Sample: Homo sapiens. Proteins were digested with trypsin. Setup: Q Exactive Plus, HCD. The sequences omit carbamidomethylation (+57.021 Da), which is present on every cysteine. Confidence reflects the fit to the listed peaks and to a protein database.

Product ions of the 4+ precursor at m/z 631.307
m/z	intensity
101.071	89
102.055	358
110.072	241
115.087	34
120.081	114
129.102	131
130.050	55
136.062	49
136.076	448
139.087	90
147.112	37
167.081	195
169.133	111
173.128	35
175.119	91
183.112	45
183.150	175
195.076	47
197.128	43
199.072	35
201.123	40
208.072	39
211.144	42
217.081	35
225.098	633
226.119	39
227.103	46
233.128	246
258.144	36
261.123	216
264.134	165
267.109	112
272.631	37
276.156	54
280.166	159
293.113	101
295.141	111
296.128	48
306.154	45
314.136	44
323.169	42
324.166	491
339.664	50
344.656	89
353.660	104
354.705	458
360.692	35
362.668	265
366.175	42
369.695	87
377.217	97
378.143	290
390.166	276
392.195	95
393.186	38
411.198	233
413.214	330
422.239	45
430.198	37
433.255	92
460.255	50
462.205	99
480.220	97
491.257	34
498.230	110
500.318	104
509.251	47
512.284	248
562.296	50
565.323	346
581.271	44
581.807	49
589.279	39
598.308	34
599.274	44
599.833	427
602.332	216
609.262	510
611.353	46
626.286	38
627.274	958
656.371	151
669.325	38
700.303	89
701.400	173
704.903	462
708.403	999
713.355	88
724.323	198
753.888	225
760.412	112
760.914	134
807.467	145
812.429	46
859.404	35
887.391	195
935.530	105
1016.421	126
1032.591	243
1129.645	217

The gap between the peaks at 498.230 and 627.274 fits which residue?
The match is glutamate (E): gap 129.044, residue mass 129.043.

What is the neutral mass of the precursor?
From (m/z − 1.00728) × 4 we get 2521.199 Da.

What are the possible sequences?
- SHVSSEPYEPIS(ph)PPQVPVVHEK	99%

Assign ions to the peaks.
  147.112 y1
  276.156 y2
  413.214 y3
  512.284 y4
  611.353 y5
  708.403 y6
  354.705 y6++
  807.467 y7
  935.530 y8
  1032.591 y9
  1129.645 y10
  565.323 y10++
  377.217 y10+++
  753.888 y13++
  225.098 b2
  324.166 b3
  411.198 b4
  498.230 b5
  627.274 b6
  314.136 b6++
  724.323 b7
  362.668 b7++
  887.391 b8
  1016.421 b9
  129.102 y1-H2O
  258.144 y2-H2O
  599.833 y11-H3PO4++
  656.371 y12-H3PO4++
  704.903 y13-H3PO4++
  306.154 b3-H2O
  393.186 b4-H2O
  480.220 b5-H2O
  609.262 b6-H2O
  353.660 b7-H2O++
  599.274 a6
  169.133 VP-CO internal
  183.150 PI-CO internal
  197.128 VP internal
  199.072 SE-H2O internal
  211.144 PI internal
  217.081 SE internal
  226.119 PQ internal
  227.103 EP internal
  233.128 PY-CO internal
  261.123 PY internal
  267.109 HE internal
  293.113 YE internal
  323.169 PPQ internal
  366.175 VHE internal
  378.143 PIS(ph) internal
  390.166 EPY internal
  422.239 PPQV internal
  433.255 PVVH internal
  562.296 PVVHE internal
  700.303 PIS(ph)PPQ internal
  101.071 immonium Q
  102.055 immonium E
  110.072 immonium H
  136.076 immonium Y

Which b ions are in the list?
b2, b3, b4, b5, b6, b7, b8 and b9.

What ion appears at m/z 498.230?
You are looking at b5 at m/z 498.230, which corresponds to the first 5 residues (SHVSS), charge 1+.